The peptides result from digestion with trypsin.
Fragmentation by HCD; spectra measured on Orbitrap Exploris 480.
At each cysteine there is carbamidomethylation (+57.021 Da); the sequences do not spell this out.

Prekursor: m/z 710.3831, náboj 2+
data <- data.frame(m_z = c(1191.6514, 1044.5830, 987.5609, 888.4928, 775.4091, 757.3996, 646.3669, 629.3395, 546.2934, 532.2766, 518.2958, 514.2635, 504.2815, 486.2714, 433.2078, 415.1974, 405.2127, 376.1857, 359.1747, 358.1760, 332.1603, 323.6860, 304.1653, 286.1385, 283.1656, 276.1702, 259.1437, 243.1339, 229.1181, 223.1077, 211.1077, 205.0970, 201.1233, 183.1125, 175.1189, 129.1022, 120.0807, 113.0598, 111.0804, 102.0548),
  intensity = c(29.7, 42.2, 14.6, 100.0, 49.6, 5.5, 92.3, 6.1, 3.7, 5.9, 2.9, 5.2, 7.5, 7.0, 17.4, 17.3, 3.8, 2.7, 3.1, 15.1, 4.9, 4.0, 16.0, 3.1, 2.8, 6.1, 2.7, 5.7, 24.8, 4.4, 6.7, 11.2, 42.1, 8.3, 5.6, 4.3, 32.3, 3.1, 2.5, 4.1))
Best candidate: EVFGVLEPFNIR [almost certain, 99%]
Chemical formula: C67H102N16O18
Calculated monoisotopic mass: 1418.7558 Da
Error: -2.9 ppm
Explained intensity: 90%
Cleavages seen: 7 of 11
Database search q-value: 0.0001
Residues the ladder does not order: E1-V2, P8-I11
Peaks accounted for: a1+ = 102.0548, immonium F = 120.0807, y1+ = 175.1189, a2+ = 201.1233, internal FG = 205.0970, b2-H2O+ = 211.1077, b2+ = 229.1181, internal LE = 243.1339, internal VFG = 304.1653, b3-H2O+ = 358.1760, b3+ = 376.1857, a4+ = 405.2127, b4-H2O+ = 415.1974, b4+ = 433.2078, a5+ = 504.2815, b5-H2O+ = 514.2635, b5+ = 532.2766, y5-NH3+ = 629.3395, y5+ = 646.3669, y6-H2O+ = 757.3996, y6+ = 775.4091, y7+ = 888.4928, y8+ = 987.5609, y9+ = 1044.5830, y10+ = 1191.6514